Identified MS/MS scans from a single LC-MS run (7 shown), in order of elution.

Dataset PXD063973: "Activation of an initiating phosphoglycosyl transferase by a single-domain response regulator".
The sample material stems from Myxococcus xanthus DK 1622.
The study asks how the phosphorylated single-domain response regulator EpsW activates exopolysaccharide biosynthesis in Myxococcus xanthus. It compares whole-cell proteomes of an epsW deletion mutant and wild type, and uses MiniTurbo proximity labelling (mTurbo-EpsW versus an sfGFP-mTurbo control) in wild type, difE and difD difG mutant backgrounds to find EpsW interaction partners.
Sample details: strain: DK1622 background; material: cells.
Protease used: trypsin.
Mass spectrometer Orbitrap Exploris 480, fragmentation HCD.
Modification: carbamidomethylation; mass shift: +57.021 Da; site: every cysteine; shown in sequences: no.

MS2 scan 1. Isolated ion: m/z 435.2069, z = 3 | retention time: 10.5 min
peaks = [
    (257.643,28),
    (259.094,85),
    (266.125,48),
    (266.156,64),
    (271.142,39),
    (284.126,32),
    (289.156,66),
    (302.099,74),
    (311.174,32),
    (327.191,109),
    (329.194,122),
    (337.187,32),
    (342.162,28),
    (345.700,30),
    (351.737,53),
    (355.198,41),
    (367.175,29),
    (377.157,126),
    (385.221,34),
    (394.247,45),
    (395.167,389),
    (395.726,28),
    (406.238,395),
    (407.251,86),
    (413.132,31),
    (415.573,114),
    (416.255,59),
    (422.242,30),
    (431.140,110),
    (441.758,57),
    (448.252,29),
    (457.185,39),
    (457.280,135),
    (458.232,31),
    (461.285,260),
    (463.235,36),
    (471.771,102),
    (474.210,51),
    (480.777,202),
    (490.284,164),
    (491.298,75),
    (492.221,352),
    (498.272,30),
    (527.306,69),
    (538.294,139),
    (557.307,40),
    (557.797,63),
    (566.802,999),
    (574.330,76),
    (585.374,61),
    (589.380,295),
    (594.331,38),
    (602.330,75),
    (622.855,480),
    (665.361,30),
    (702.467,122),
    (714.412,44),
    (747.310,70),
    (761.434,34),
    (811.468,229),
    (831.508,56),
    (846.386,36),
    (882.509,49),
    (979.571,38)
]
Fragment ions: 329.194 = y3 +PGR | 458.232 = y4 +E | 557.307 = y5 +V | 747.310 = b7 | 846.386 = b8 +V
Best match: GRVDM(ox)GDVEPGR, probability 90%
Backbone bonds with an ion: 3 of 11
Order not shown by the fragments: G1-D7, P10-R12
Probable co-eluting peptide: AHGEPLGDEEIKGTKR (4+), giving 266.125 = b3 | 395.167 = b4 | 461.285 = y4 | 492.221 = b5 | 589.380 = y5 | 702.467 = y6 | 831.508 = y7

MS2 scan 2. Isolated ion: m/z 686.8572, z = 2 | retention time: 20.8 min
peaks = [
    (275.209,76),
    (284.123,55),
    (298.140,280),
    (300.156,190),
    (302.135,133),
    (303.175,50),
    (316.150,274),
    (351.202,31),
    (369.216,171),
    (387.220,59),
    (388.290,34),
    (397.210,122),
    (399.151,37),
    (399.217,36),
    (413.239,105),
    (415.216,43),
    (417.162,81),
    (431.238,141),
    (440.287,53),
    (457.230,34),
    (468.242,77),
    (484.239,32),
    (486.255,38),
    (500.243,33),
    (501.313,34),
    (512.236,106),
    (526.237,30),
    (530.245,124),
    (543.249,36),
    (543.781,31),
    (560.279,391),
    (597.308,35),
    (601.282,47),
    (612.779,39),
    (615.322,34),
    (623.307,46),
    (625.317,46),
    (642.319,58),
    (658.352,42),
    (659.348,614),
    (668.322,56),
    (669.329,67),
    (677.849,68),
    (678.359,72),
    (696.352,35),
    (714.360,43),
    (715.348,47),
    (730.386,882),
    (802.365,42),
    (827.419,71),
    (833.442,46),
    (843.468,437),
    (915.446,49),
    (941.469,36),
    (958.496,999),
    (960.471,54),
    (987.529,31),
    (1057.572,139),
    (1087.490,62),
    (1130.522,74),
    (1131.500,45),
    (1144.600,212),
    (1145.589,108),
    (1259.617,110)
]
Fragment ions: 303.175 = y2 +QR | 431.238 = y3 +Q | 560.279 = y4 +E | 659.348 = y5 +V | 730.386 = y6 +A | 843.468 = y7 +L | 958.496 = y8 +D | 1057.572 = y9 +V | 1144.600 = y10 +S | 1259.617 = y11 +D | 316.150 = b3 +LDS | 415.216 = b4 +V | 530.245 = b5 +D | 714.360 = b7 +LA | 543.249 = y4-17 | 642.319 = y5-17 | 413.239 = y7-18(2+) | 941.469 = y8-17 | 298.140 = b3-18 | 397.210 = b4-18 | 512.236 = b5-18 | 625.317 = b6-18 | 696.352 = b7-18 | 677.849 = parent-18(2+) | 284.123 = internal-DSV-18 | 300.156 = internal-DLA | 302.135 = internal-DSV | 417.162 = internal-DSVD
Best match: LDSVDLAVEQQR, probability 99%
Backbone bonds with an ion: 10 of 11
Order not shown by the fragments: Q11-R12

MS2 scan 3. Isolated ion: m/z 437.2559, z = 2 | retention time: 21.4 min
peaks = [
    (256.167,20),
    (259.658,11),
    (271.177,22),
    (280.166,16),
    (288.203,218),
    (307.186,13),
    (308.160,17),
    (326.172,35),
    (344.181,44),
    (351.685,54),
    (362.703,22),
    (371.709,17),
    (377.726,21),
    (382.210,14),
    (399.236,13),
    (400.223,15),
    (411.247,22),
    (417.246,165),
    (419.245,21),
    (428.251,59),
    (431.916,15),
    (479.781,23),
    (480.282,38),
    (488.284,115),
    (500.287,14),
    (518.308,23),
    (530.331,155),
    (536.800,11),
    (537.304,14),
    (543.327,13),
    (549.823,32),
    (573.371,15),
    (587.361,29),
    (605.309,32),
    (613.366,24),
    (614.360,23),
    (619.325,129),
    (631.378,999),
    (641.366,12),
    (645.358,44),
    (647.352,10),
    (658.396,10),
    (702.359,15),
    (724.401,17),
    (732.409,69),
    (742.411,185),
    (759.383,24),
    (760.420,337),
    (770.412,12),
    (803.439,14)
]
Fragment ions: 288.203 = y2 +LR | 417.246 = y3 +E | 530.331 = y4 +L | 631.378 = y5 +T | 760.420 = y6 +E | 344.181 = b3 +LET | 271.177 = y2-17 | 399.236 = y3-18 | 400.223 = y3-17 | 613.366 = y5-18 | 307.186 = y5-18(2+) | 742.411 = y6-18 | 371.709 = y6-18(2+) | 326.172 = b3-18 | 428.251 = parent-18(2+)
Best match: LETLELR, probability 99%
Backbone bonds with an ion: 5 of 6
Order not shown by the fragments: L6-R7

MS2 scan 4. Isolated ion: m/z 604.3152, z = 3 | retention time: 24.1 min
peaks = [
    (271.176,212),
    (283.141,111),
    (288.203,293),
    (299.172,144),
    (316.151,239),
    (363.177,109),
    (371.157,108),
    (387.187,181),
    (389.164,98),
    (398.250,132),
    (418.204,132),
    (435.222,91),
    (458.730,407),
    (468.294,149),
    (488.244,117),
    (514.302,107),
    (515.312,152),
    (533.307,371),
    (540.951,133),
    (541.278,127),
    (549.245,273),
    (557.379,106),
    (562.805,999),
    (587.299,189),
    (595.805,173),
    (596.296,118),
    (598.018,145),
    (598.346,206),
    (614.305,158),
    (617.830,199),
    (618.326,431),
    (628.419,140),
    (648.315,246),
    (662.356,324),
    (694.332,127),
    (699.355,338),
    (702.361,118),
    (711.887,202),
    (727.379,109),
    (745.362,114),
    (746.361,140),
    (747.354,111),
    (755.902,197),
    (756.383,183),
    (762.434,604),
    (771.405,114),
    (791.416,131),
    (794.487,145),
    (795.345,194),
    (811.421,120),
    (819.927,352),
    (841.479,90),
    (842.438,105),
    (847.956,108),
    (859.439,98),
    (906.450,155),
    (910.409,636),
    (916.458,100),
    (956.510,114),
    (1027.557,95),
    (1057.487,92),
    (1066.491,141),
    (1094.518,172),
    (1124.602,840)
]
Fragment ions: 288.203 = y2 +LR | 762.434 = y6 | 956.510 = y8 +GH | 1027.557 = y9 +A | 1124.602 = y10 +P | 562.805 = y10(2+) | 662.356 = y12(2+) +AQ | 711.887 = y13(2+) +V | 819.927 = y15(2+) +SE | 389.164 = b4 | 488.244 = b5 +V | 271.176 = y2-17 | 618.326 = y11-17(2+) | 811.421 = y15-17(2+) | 371.157 = b4-18 | 614.305 = b13-18(2+) | 299.172 = internal-VAQ | 316.151 = internal-SEV | 363.177 = internal-PAGH | 387.187 = internal-ASEV
Best match: TASEVAQPAGHPVFMLR, probability 99%
Backbone bonds with an ion: 8 of 16
Order not shown by the fragments: T1-A2, S3-E4, A6-Q7, G10-H11, P12-M15, L16-R17

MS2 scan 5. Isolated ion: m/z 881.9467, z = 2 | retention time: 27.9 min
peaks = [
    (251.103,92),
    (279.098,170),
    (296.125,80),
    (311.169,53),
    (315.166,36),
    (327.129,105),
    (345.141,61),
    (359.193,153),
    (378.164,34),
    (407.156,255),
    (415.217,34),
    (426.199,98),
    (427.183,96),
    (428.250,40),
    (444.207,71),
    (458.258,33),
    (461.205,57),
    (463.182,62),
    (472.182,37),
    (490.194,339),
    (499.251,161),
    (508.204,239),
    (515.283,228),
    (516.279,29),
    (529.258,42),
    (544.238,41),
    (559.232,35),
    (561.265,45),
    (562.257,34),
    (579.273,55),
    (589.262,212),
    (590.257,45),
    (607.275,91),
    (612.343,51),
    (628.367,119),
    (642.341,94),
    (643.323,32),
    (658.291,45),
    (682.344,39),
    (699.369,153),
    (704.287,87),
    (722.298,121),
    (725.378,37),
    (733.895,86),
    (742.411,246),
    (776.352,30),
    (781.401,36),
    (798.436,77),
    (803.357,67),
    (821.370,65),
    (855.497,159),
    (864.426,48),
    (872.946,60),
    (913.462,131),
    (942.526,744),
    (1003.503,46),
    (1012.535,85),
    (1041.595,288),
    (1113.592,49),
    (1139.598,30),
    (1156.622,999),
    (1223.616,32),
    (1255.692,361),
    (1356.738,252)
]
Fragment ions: 359.193 = y3 +DPK | 458.258 = y4 +V | 515.283 = y5 +G | 628.367 = y6 +L | 742.411 = y7 +N | 855.497 = y8 +I | 428.250 = y8(2+) | 942.526 = y9 +S | 1041.595 = y10 +V | 1156.622 = y11 +D | 1255.692 = y12 +V | 1356.738 = y13 +T | 279.098 = b2 +YD | 407.156 = b3 +Q | 508.204 = b4 +T | 607.275 = b5 +V | 722.298 = b6 +D | 821.370 = b7 +V | 725.378 = y7-17 | 1139.598 = y11-17 | 733.895 = y14-18(2+) | 490.194 = b4-18 | 589.262 = b5-18 | 704.287 = b6-18 | 803.357 = b7-18 | 251.103 = a2 | 872.946 = parent-18(2+) | 315.166 = internal-SIN | 327.129 = internal-DQT-18 | 345.141 = internal-DQT | 415.217 = internal-TVDV | 444.207 = internal-DQTV
Best match: YDQTVDVSINLGVDPK, probability 99%
Backbone bonds with an ion: 12 of 15
Order not shown by the fragments: Y1-D2, D14-K16

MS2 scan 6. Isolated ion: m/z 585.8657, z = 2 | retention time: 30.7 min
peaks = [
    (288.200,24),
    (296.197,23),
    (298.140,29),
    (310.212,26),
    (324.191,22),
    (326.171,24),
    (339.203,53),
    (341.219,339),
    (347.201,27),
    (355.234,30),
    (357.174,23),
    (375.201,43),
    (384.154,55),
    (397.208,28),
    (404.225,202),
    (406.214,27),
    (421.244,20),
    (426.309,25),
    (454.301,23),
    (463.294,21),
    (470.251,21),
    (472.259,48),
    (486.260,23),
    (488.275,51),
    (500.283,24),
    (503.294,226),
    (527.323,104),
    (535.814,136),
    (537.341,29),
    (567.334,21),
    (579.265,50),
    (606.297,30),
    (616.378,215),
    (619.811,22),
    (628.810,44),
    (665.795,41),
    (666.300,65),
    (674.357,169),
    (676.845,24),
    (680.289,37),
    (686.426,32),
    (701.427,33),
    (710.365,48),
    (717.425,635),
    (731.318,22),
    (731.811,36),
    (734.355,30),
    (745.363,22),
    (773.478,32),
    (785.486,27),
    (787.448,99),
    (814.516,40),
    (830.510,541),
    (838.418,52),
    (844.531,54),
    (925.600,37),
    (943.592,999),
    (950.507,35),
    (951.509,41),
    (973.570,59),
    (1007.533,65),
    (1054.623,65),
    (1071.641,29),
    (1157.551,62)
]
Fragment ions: 347.201 = y3 +ATR | 404.225 = y4 +G | 503.294 = y5 +V | 616.378 = y6 +L | 717.425 = y7 +T | 830.510 = y8 +L | 943.592 = y9 +L | 341.219 = b3 +VQL | 454.301 = b4 +L | 463.294 = y9-18(2+) | 1054.623 = y10-17 | 527.323 = y10-18(2+) | 324.191 = b3-17 | 537.341 = b5-18 | 426.309 = a4 | 355.234 = internal-QLL
Best match: VQLLTLVGATR, probability 99%
Backbone bonds with an ion: 7 of 10
Order not shown by the fragments: V1-Q2, A9-R11

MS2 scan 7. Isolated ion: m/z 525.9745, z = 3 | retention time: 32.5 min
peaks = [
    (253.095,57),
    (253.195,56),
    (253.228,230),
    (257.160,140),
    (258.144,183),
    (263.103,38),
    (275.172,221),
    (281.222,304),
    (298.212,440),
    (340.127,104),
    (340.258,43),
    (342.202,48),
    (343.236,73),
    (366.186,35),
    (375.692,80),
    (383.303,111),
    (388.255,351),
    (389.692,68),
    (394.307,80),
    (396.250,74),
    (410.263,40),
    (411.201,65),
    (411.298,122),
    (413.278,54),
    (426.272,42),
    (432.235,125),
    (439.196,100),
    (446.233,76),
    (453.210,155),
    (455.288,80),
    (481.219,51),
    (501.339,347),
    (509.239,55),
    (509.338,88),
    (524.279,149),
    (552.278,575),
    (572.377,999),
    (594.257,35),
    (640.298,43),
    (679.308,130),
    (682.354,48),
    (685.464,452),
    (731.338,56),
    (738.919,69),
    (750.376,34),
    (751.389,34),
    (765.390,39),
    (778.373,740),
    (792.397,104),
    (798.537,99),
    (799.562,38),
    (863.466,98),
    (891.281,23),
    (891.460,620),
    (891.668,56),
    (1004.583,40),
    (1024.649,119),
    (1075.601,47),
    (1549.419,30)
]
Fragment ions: 275.172 = y2 +QK | 388.255 = y3 +I | 501.339 = y4 +I | 572.377 = y5 +A | 685.464 = y6 +I | 343.236 = y6(2+) | 798.537 = y7 +I | 1024.649 = y9 +PE | 738.919 = y13(2+) | 439.196 = b4 | 552.278 = b5 +L | 778.373 = b7 +PE | 389.692 = b7(2+) | 891.460 = b8 +I | 446.233 = b8(2+) | 257.160 = y2-18 | 258.144 = y2-17 | 455.288 = y8-18(2+) | 411.201 = a4 | 750.376 = a7 | 863.466 = a8 | 253.095 = internal-DH | 298.212 = internal-IIA | 340.127 = internal-SDH | 411.298 = internal-IIAI | 426.272 = internal-AIIQ | 453.210 = internal-SDHL
Best match: VSDHLPEIIAIIQK, probability 99%
Backbone bonds with an ion: 9 of 13
Order not shown by the fragments: S2-H4, P6-E7, Q13-K14